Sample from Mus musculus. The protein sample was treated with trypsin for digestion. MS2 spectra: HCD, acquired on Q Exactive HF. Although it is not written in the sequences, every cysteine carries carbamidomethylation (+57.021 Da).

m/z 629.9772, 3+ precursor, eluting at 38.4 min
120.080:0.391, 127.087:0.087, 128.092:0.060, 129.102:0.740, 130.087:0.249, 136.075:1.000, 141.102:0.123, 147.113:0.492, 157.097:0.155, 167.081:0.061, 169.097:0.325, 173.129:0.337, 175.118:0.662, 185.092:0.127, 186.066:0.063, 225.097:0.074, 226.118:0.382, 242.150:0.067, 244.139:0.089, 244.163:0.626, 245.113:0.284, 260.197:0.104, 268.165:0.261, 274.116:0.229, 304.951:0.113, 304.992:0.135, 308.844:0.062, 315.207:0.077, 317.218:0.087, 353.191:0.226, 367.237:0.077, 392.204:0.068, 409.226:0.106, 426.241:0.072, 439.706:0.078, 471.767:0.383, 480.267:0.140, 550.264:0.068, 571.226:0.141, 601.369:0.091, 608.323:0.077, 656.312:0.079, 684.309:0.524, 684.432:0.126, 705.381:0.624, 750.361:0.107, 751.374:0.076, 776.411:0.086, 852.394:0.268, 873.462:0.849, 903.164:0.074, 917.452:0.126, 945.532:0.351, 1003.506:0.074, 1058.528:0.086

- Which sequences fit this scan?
  1. HSMTNLPAYPAPQAPHR, 99%

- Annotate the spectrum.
    175.12 y1
  409.23 y3
  480.27 y4
  608.32 y5
  705.38 y6
  353.19 y6²⁺
  776.41 y7
  873.46 y8
  225.10 b2
  571.23 b5
  684.31 b6
  852.39 b8
  392.20 y3-NH3
  656.31 a6
  136.08 immonium Y